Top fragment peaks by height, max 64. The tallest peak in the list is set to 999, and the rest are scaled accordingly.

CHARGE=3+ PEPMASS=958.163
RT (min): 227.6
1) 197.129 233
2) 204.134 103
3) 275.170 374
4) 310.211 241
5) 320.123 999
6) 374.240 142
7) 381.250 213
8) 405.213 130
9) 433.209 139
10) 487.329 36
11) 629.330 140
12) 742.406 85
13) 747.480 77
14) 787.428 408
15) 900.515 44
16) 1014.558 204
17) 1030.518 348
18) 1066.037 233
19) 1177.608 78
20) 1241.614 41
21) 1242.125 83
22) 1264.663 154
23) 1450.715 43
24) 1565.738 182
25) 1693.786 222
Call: GDFIPVIAPIGVGADGESYNINADLVAGK, 0.99
PTMs: none; Chemical formula: C129H202N32O42; Cleavages seen: 17 of 28; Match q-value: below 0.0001; Organism: Pseudomonas putida; Neutral mass: 2871.467 Da; Order not shown by the fragments: G1-F3, P5-V6, P9-V12, G13-A14, G16-E17, N22-D24, G28-K29
Peak identities: 320.123 [b(3)], 787.428 [y(8)], 275.170 [y(3)], 1030.518 [y(21)^2], 310.211 [int IPV], 197.129 [int PV], 1066.037 [y(22)^2], 1693.786 [y(17)], 381.250 [int PVIA], 1014.558 [y(10)], 1565.738 [y(15)], 1264.663 [y(12)], 374.240 [y(4)], 629.330 [b(6)], 433.209 [b(4)], 405.213 [a(4)], 204.134 [y(2)], 742.406 [b(7)], 1177.608 [y(11)], 900.515 [y(9)], 1450.715 [y(14)], 487.329 [y(5)]

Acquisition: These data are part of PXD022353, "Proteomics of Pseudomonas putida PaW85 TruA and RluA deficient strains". In terms of species, the sample is from Pseudomonas putida KT2440. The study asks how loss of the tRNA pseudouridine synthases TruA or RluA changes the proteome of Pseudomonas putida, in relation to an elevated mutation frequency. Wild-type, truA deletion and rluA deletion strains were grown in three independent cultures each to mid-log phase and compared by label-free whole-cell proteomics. Recorded for this sample: strain: PaW85 (KT2440 isogenic); material: whole cells; genotype: wild type; medium: M9 glucose + casamino acids; time: mid-log phase. Digestion: trypsin. Which instrument? LTQ Orbitrap XL.